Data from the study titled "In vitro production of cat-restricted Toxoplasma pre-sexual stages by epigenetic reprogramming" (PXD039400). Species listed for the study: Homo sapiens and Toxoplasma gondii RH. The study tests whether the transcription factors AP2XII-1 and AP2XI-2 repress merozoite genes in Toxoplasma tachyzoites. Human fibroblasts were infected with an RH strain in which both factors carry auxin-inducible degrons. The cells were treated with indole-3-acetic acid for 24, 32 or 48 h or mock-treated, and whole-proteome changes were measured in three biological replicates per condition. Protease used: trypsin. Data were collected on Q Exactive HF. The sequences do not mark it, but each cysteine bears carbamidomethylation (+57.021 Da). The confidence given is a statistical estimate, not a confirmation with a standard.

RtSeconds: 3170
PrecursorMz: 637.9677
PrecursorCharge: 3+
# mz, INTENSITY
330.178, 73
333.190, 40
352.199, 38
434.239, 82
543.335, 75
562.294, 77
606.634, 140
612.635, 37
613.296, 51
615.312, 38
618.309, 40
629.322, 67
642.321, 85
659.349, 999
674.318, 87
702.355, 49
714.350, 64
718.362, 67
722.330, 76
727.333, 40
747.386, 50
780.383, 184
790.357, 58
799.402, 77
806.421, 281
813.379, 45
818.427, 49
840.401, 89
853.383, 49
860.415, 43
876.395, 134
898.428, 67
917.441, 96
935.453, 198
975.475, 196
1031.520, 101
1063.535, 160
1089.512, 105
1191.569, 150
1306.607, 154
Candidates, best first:
1. NTDFKDQQEFPQTSAR (very high, 99%)
Modified residues: none
Elemental formula: C81H122N24O30
Theoretical neutral mass: 1910.8759 Da
Error: +2.8 ppm
Intensity explained: 56%
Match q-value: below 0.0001
From protein: Rhoptry protein ROP15 (BN1205_009170, B9QHX6)
Protein positions: 147-162
Organism: Toxoplasma gondii
Measured neutral mass: 1910.881 Da
Residues the ladder does not order: N1-K5, S14-R16
Peak labels: y6++ at 330.178, y3 at 333.190, y4 at 434.239, y5 at 562.294, y6-NH3 at 642.321, y6 at 659.349, b13++ at 790.357, y7 at 806.421, y14-NH3++ at 840.401, y8-H2O at 917.441, y8 at 935.453, y9 at 1063.535, y10 at 1191.569, y11 at 1306.607